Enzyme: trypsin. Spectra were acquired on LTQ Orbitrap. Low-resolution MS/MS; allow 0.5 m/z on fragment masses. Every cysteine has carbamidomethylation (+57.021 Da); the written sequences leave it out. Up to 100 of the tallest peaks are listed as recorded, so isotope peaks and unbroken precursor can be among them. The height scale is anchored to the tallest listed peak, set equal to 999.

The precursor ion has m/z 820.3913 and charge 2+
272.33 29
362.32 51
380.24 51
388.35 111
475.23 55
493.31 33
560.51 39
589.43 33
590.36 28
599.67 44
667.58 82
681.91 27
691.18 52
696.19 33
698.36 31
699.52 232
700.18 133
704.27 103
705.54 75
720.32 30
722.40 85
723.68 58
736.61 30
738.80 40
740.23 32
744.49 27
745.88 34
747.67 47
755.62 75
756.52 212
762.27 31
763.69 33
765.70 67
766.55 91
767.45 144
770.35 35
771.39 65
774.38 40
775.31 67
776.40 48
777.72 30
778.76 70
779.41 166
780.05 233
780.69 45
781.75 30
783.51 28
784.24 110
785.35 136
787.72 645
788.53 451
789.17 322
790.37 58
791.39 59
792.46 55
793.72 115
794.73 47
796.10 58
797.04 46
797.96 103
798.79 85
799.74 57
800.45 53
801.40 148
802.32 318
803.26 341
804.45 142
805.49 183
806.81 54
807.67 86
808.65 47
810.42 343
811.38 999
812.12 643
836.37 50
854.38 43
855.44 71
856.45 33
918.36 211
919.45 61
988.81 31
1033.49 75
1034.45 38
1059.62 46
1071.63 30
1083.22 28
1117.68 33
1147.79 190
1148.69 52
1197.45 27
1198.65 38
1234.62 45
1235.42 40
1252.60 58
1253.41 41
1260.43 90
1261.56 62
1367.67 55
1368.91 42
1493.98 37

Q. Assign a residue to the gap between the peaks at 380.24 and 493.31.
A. The gap comes to 113.07. The residue that fits is leucine or isoleucine (L/I), residue mass 113.08.

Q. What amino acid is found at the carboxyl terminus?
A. K (lysine).

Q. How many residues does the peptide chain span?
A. It has 15 residues.

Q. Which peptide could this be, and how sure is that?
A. ELHLNDNPM[Oxidation]GDAGLK
Posterior probability: 0.99
Lower-ranked matches: none in contention

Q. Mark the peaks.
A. precursor-H2O^2 811.38, y(13)^2 699.52, y(9) 918.36, y(11) 1147.79, y(4) 388.35, b(6)-H2O 704.27, y(12) 1260.43, b(6) 722.40, y(10) 1033.49, y(12) 13C 1261.56, y(9) 13C 919.45, b(11) 1252.60, b(4)-H2O 475.23, y(11) 13C 1148.69, b(3) 380.24, b(3)-H2O 362.32, b(7) 836.37, b(11)-H2O 1234.62, b(11) 13C 1253.41, y(6) 560.51, y(10) 13C 1034.45, b(4) 493.31, b(5)-H2O 589.43

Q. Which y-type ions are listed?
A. y4, y6, y9, y10, y11, y12 and y13.

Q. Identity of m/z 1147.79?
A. Ion y(11) is the peak at m/z 1147.79: the last 11 residues (NDNPMGDAGLK), charge 1+.